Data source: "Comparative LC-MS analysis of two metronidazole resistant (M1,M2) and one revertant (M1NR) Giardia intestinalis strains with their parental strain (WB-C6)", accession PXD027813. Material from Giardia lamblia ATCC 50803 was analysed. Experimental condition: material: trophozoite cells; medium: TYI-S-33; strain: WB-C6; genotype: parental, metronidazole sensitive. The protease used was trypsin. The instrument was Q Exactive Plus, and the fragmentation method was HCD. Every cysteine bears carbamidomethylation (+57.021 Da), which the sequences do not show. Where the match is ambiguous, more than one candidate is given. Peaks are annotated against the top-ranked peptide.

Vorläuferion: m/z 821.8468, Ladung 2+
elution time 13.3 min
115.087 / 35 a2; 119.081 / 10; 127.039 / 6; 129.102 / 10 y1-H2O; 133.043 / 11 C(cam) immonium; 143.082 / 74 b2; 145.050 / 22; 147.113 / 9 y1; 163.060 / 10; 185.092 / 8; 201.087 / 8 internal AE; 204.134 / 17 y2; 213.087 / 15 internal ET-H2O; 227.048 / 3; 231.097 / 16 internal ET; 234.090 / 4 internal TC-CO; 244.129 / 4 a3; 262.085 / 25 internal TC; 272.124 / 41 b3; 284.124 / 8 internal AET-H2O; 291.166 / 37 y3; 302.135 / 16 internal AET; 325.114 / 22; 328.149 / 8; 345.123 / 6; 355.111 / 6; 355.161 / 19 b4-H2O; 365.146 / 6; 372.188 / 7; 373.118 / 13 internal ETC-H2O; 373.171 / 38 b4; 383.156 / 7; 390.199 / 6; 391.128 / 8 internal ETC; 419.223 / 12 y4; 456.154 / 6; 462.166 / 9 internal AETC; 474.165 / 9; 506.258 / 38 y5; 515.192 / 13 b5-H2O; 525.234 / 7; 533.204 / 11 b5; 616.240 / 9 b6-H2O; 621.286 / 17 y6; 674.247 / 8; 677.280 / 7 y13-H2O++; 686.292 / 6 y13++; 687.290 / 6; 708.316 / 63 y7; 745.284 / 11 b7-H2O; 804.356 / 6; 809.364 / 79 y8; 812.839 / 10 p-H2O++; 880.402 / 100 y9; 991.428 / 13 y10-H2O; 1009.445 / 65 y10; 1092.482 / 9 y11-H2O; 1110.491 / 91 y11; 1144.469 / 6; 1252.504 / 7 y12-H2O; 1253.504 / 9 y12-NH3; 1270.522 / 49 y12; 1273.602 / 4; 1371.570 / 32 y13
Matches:
1. AAETCTEATSDSQSGK, probability 0.99
Modified residues: only the fixed ones; Calculated monoisotopic mass: 1641.6788 Da; Precursor mass error: +0.1 ppm; Backbone bonds with an ion: 14 of 15; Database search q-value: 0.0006; Protein match: VSP AS8 (GL50803_0050143, A0A644F438); Protein positions: 18-33; Species: Giardia intestinalis; Measured neutral mass: 1641.679 Da; Stretches of unproven order: none